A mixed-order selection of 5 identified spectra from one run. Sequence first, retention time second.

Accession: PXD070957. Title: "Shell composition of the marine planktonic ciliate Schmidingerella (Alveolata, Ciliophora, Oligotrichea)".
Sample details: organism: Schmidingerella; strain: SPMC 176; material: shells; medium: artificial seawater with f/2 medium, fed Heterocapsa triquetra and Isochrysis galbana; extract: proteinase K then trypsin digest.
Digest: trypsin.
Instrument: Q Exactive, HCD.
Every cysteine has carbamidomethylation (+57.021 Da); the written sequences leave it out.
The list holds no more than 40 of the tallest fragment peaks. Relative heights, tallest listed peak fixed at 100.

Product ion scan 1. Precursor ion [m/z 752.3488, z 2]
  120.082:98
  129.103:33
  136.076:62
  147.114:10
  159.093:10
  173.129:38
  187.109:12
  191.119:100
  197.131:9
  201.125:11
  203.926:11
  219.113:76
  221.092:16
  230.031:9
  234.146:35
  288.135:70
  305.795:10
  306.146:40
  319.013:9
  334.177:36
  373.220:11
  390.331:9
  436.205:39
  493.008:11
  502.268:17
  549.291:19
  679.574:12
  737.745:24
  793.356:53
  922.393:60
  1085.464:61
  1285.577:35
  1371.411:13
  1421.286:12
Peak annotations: 120.082 Imm-F, 129.103 y1-H2O, 136.076 Imm-Y, 147.114 y1, 173.129 SL-CO internal, 191.119 a2, 201.125 SL internal, 219.113 b2, 234.146 y2, 288.135 b3-H2O, 306.146 b3, 436.205 y4, 549.291 y5, 793.356 y7, 922.393 y8, 1085.464 y9, 1285.577 y11
Proposed peptide: AFSLYEDEISDSK (prob. 0.99)
Recorded at 68.0 min

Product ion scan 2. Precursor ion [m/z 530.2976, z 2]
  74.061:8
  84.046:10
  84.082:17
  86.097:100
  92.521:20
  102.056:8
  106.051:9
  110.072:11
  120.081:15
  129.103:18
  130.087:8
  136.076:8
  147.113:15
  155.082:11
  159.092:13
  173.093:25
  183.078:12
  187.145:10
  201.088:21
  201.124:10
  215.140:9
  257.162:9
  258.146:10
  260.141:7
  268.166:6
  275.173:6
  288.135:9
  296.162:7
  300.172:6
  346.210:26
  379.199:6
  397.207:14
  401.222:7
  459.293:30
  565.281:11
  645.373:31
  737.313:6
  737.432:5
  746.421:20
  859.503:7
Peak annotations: 74.061 Imm-T, 84.046 Imm-E-H2O, 84.082 Imm-K-NH3, 86.097 Imm-L/I, 102.056 a1, 129.103 y1-H2O, 130.087 y1-NH3, 147.113 y1, 159.092 Imm-W, 173.093 a2, 183.078 b2-H2O, 187.145 LT-CO internal, 201.088 b2, 215.140 LT internal, 257.162 y2-H2O, 258.146 y2-NH3, 260.141 TW-CO internal, 275.173 y2, 288.135 TW internal, 296.162 b3-H2O, 300.172 WL internal, 346.210 y3, 397.207 b4-H2O, 401.222 LTW internal, 459.293 y4, 645.373 y5, 746.421 y6, 859.503 y7
Proposed peptide: EALTWLAQK (prob. 0.99)
Recorded at 69.7 min

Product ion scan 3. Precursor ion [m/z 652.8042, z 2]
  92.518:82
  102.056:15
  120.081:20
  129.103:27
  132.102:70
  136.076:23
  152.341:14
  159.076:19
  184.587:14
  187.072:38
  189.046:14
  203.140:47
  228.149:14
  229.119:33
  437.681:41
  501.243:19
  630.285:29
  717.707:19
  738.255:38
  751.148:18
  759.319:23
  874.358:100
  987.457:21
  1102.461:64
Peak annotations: 102.056 Imm-E, 132.102 y1, 159.076 EG-CO internal, 187.072 EG internal, 203.140 y2, 228.149 b2, 229.119 DL internal, 437.681 b8^2, 501.243 b5, 630.285 b6, 759.319 b7, 874.358 b8, 1102.461 b10
Proposed peptide: AREGSEEDLDAL (prob. 0.99)
Recorded at 61.4 min

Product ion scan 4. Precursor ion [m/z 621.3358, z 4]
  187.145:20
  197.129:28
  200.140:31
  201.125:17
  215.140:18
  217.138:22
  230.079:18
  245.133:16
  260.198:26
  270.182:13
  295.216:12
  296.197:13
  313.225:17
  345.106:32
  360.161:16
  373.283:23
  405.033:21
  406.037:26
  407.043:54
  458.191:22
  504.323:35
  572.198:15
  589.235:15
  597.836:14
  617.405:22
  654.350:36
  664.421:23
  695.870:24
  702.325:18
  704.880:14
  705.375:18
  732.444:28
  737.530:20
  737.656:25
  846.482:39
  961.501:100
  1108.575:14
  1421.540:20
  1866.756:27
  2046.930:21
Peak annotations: 187.145 y3^2, 197.129 IT-H2O internal, 200.140 b2, 215.140 IT internal, 217.138 IM-CO internal, 230.079 DN internal, 245.133 IM internal, 260.198 y2, 295.216 b3-H2O, 296.197 b3-NH3, 313.225 b3, 345.106 DND internal, 360.161 DIM internal, 373.283 y3, 458.191 LDND internal, 504.323 y4, 617.405 y5, 654.350 b12^2, 664.421 b6, 695.870 b13-H2O^2, 704.880 b13^2, 732.444 y6, 846.482 y7, 961.501 y8
Proposed peptide: AKIITHPNFNGNTLDNDIMLIK (prob. 0.99)
Recorded at 72.9 min

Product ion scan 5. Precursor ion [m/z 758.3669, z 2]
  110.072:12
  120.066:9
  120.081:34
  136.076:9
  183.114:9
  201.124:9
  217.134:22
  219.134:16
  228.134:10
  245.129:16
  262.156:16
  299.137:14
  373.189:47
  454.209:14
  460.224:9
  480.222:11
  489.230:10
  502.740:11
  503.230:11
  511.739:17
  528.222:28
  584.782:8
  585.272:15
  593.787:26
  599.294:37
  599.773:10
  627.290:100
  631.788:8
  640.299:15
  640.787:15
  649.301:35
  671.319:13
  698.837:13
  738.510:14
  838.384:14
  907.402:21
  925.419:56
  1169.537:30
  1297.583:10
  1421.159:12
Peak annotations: 110.072 Imm-H, 120.066 y1, 120.081 Imm-F, 201.124 y2-H2O, 217.134 PF-CO internal, 219.134 y2, 228.134 QV internal, 245.129 PF internal, 299.137 PNS internal, 373.189 PFQ internal, 454.209 b9-H2O^2, 502.740 b10-H2O^2, 503.230 b10-NH3^2, 511.739 b10^2, 528.222 b5, 585.272 b11^2, 599.294 a6, 627.290 b6, 640.299 b12-H2O^2, 640.787 b12-NH3^2, 649.301 b12^2, 671.319 PNSPFQ internal, 698.837 b13^2, 838.384 b8, 907.402 b9-H2O, 925.419 b9, 1169.537 b11, 1297.583 b12
Proposed peptide: FGGEHVPNSPFQVT (prob. 0.99)
Recorded at 68.7 min